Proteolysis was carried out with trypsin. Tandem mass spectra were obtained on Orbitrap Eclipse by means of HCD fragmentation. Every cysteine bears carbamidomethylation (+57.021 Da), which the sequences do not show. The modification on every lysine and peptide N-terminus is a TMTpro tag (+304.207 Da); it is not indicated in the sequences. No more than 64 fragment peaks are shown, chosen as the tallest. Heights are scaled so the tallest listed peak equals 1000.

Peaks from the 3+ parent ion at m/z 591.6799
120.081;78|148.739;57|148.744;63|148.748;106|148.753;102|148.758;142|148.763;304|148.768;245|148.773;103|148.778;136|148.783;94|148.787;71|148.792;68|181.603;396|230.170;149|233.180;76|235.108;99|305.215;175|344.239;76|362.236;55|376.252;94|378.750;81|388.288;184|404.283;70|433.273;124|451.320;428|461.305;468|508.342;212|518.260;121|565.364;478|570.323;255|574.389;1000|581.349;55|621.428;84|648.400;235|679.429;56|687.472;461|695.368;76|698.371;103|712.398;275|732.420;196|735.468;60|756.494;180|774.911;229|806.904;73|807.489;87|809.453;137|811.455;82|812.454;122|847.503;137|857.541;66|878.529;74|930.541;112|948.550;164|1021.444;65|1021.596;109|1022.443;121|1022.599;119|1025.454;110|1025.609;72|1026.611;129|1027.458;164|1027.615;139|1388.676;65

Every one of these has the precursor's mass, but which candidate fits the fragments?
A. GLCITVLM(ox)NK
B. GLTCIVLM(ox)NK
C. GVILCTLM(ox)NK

Final answer: C, GVILCTLM(ox)NK.

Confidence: 99%
Fragment matches:
tag ion	305.215
b1	362.236
y1	451.320
b2	461.305
y2	565.364
b3	574.389
y3-CH4SO	648.400
b4	687.472
y3-NH3	695.368
y3	712.398
b5	847.503
b6-H2O	930.541
b6	948.550